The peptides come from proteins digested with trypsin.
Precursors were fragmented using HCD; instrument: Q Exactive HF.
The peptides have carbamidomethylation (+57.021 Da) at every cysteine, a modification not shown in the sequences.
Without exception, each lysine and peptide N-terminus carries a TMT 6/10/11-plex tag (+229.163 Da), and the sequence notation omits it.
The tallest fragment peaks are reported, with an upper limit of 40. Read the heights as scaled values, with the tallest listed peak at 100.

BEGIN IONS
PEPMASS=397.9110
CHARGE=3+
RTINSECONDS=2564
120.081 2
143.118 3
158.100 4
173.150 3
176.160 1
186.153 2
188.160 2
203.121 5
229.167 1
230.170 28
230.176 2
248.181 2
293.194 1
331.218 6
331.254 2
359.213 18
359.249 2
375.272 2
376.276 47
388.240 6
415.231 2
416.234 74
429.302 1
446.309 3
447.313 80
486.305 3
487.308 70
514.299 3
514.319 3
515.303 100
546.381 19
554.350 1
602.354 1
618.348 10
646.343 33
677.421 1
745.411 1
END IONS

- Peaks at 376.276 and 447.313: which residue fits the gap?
  The difference is 71.037, which corresponds to alanine (A), residue mass 71.037.

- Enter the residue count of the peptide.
  7 residues long.

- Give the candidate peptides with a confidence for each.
  - EGVMVAK [99%]

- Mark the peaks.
  y_1 = 376.276, y_2 = 447.313, y_3 = 546.381, y_4 = 677.421, b_1 = 359.213, b_2 = 416.234, b_3 = 515.303, b_4 = 646.343, b_5 = 745.411, y_1-NH3 = 359.249, y_2-H2O = 429.302, a_1 = 331.218, a_2 = 388.240, a_3 = 487.308, a_4 = 618.348, tag ion = 230.170

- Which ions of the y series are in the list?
  y1, y2, y3 and y4.

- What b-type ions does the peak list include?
  b1, b2, b3, b4 and b5.

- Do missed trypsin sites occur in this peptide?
  No missed sites.